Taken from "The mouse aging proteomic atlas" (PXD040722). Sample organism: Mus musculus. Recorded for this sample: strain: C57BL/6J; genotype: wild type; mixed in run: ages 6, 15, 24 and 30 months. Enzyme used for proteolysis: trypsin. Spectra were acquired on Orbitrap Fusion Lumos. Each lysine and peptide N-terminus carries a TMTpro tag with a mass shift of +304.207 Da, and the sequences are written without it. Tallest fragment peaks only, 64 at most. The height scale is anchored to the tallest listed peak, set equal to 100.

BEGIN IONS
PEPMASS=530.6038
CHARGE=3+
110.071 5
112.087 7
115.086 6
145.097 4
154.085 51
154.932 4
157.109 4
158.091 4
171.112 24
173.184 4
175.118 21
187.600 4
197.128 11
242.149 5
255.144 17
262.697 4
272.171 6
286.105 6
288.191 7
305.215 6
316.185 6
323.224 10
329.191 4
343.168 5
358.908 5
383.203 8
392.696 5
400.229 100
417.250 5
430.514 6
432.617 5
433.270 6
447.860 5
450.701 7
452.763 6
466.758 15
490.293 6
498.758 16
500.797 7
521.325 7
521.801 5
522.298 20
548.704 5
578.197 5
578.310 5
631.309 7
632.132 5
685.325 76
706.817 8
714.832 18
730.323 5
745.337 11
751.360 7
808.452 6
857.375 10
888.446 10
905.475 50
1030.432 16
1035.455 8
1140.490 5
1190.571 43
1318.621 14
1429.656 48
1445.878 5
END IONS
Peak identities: 175.118 y1, 272.171 y2, 329.191 y3, 400.229 y4, 685.325 y7, 343.168 y7(2+), 857.375 y9, 433.270 b1, 490.293 b2, 905.475 b6, 1190.571 b9, 631.309 b10(2+), 1318.621 b11, 157.109 y1-H2O, 158.091 y1-NH3, 255.144 y2-NH3, 383.203 y4-NH3, 888.446 b6-NH3, 286.105 GDP(ox) internal, 112.087 imm(R-NH3), 305.215 intact tag
Sequence: QGSRGDP(ox)GDAGPR
Assignment confidence: moderate
Observed mass: 1588.790 Da